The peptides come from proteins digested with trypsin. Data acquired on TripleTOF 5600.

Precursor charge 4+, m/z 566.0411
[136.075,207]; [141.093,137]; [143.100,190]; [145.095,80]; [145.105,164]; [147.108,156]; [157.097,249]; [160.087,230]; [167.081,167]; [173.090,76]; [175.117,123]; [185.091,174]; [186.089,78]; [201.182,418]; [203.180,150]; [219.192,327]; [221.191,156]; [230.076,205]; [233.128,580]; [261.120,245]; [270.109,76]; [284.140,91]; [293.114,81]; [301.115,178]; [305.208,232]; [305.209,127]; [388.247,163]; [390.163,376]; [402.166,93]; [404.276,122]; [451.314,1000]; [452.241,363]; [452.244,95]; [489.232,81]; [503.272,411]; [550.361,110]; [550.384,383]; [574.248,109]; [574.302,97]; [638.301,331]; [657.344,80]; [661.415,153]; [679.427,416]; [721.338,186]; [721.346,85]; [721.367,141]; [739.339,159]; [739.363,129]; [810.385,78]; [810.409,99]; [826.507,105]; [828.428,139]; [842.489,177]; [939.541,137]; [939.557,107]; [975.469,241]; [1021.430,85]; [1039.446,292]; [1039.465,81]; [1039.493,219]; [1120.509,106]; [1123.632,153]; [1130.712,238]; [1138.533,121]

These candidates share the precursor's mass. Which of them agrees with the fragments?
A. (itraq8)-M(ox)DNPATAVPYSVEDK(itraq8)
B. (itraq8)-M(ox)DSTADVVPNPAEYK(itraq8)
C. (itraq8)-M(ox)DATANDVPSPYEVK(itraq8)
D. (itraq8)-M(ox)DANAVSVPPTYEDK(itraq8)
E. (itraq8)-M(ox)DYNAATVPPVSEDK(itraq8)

(C)
Matching the b and y ions to the spectrum gives 2 for A, 2 for B, 12 for C, 3 for D and 2 for E.

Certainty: 99%
Explained peaks:
451.314	y1
550.384	y2
679.427	y3
842.489	y4
939.541	y5
1123.632	y7
452.244	b1
638.301	b3
739.363	b4
810.409	b5
1039.465	b7
1138.533	b8
661.415	y3-H2O
503.272	b2-CH4SO
721.346	b4-H2O
975.469	b7-CH4SO
1120.509	b8-H2O
301.115	int. AND
390.163	int. PYE
489.232	int. PYEV
574.248	int. PSPYE
136.075	immonium Y
305.209	intact tag